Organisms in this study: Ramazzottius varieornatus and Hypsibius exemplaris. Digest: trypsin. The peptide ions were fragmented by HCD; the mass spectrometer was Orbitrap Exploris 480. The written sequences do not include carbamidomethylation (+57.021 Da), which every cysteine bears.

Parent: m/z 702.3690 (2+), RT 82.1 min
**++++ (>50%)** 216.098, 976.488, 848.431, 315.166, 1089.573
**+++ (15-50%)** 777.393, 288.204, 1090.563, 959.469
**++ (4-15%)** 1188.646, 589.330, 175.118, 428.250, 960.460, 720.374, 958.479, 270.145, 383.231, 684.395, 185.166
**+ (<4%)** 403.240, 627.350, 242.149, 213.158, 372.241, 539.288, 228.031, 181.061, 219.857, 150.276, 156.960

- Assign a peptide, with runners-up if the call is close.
  TNVLQAGMSVDLR
How sure: 99%

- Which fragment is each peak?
  175.12  y1+
185.17  VL-CO internal
213.16  VL internal
216.10  b2+
242.15  LQ internal
288.20  y2+
315.17  b3+
428.25  b4+
539.29  b5-NH3+
589.33  y5+
627.35  b6+
720.37  y6+
777.39  y7+
848.43  y8+
958.48  y9-H2O+
959.47  y9-NH3+
976.49  y9+
1089.57  y10+
1188.65  y11+

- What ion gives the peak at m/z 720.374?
  m/z 720.374: y6+, the last 6 residues (MSVDLR), charge 1+.

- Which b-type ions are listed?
  b2, b3, b4 and b6.

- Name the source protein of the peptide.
  Neurotransmitter-gated ion-channel ligand-binding domain-containing protein (RvY_16562-1, A0A1D1VYW6, Ramazzottius varieornatus), residues 70 to 82.

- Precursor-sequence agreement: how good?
  The calculated m/z comes out at 702.3692, for an error of -0.3 ppm.